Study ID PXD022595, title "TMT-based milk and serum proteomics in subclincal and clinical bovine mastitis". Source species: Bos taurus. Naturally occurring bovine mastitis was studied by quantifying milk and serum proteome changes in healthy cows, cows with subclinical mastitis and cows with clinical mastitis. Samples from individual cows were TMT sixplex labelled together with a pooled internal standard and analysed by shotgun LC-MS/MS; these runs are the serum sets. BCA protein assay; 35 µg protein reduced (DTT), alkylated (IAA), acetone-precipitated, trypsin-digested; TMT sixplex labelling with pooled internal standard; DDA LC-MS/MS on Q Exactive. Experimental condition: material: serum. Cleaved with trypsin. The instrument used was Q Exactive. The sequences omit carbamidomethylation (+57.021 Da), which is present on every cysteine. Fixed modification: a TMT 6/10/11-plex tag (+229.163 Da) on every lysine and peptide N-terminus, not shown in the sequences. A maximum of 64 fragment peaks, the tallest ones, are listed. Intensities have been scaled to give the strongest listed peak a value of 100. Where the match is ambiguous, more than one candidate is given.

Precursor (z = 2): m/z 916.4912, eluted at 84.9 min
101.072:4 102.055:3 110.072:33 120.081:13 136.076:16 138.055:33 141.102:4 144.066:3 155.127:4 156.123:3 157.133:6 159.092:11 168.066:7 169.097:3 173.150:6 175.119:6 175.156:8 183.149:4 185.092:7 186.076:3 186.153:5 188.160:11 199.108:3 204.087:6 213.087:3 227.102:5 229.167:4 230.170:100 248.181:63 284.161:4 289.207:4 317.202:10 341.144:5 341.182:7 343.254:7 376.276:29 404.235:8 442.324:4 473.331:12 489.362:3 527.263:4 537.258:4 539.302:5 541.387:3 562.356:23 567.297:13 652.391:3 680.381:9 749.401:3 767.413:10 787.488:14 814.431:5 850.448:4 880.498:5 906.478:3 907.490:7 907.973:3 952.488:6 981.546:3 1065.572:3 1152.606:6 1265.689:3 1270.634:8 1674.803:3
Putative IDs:
  SSYLSLTSSDWK 0.99
Calculated mass: 1830.9769 Da
Precursor error: -5.0 ppm
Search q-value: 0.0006
Termini: one end was not made by the enzyme
Order not shown by the fragments: S8-D10
Fragment ions: tag ion 230.170, y1 376.276, y2 562.356, Y immonium 136.076, b3 567.297, W immonium 159.092, b1 317.202, b5 767.413, b4 680.381, b2 404.235, b10 1270.634, prec-18^2+ 907.490, y8 1152.606, y6 952.488, a3 539.302, b6 880.498, a1 289.207, prec-17^2+ 907.973, b7 981.546, y7 1065.572, b5-18 749.401, y9 1265.689, a4 652.391